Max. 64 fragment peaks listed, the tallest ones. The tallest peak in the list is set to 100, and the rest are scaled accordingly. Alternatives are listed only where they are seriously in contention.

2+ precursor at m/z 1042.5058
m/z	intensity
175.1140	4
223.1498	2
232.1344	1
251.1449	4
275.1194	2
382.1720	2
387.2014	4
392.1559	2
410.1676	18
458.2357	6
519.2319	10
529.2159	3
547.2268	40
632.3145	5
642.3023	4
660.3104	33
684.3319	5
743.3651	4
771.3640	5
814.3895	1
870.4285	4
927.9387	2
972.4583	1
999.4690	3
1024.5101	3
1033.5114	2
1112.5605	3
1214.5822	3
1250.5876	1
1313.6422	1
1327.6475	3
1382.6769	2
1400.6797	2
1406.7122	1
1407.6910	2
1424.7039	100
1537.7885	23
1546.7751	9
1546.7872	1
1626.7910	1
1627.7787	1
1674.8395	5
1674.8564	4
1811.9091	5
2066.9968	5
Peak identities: 387.20 (y3), 458.24 (y4), 684.33 (y6), 771.36 (y7), 870.43 (y8), 999.47 (y9), 1112.56 (y10), 1327.65 (y12), 1424.70 (y13), 1537.79 (y14), 1674.84 (y15), 1811.91 (y16), 410.17 (b3), 547.23 (b4), 660.31 (b5), 972.46 (b8), 1214.58 (b10), 1313.64 (b11), 1400.68 (b12), 1626.79 (b14), 1407.69 (y13-17), 392.16 (b3-18), 529.22 (b4-18), 642.30 (b5-18), 1382.68 (b12-18), 382.17 (a3), 519.23 (a4), 632.31 (a5), 1033.51 (prec-18^2)
Sequence: (+42.01)-TEHHLPSQLEVSPEAPDR
Match confidence: 0.99
Monoisotopic mass: 2082.9970 Da | Precursor error: +0.0 ppm | Bond coverage: 12 of 17 | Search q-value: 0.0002 | From protein: Fructose-1,6-bisphosphatase (glpX, A0ABY3YZG8) | Position in protein: 2-19 | Observed mass: 2082.997 Da | Residues whose order the peaks leave open: T1-E2, S7-Q8, P13-E14, P16-R18

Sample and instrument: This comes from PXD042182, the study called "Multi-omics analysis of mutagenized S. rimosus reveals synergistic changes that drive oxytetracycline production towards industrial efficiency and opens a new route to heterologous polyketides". Species of origin: Streptomyces rimosus subsp. rimosus. Glass-bead lysis in ammonium bicarbonate, trifluoroethanol, DTT/iodoacetamide, trypsin digestion, SepPak cleanup; nanoLC C18 67 min gradient on Q Exactive Plus, data-dependent top 10 HCD; MaxQuant label-free quantification. Experimental condition: material: cells. Proteolytic enzyme: trypsin. Fragment m/z values are singly charged equivalents where a charge could be assigned, and as recorded otherwise.